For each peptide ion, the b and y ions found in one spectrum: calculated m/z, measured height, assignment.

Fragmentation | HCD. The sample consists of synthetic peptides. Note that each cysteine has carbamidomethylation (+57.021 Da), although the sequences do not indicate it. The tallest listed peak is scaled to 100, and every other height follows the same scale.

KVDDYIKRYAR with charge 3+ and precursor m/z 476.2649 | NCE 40
[
175.119; 78 <y1>
228.171; 5 <b2>
246.156; 5 <y2>
283.164; 3 <y4 2+>
343.198; 1 <b3>
347.211; 3 <y5 2+>
403.753; 8 <y6 2+>
409.219; 19 <y3>
485.285; 100 <y7 2+>
542.799; 61 <y8 2+>
565.320; 4 <y4>
600.312; 70 <y9 2+>
649.846; 72 <y10 2+>
693.415; 5 <y5>
]

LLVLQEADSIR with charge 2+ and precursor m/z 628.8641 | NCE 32
[
175.119; 7 <y1>
227.175; 100 <b2>
288.203; 2 <y2>
326.244; 32 <b3>
375.235; 19 <y3>
409.704; 3 <y7 2+>
439.328; 2 <b4>
466.246; 3 <y8 2+>
490.262; 7 <y4>
561.299; 17 <y5>
690.342; 28 <y6>
818.400; 36 <y7>
931.484; 45 <y8>
1030.553; 29 <y9>
1143.637; 2 <y10>
]

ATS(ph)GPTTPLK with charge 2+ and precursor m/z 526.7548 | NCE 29
[
147.113; 86 <y1>
173.092; 61 <b2>
260.197; 20 <y2>
328.703; 51 <y6 2+>
340.090; 18 <b3>
357.250; 100 <y3>
458.297; 27 <y4>
491.236; 19 <y9 2+>
559.345; 28 <y5>
656.398; 87 <y6>
713.419; 100 <y7>
880.418; 85 <y8>
]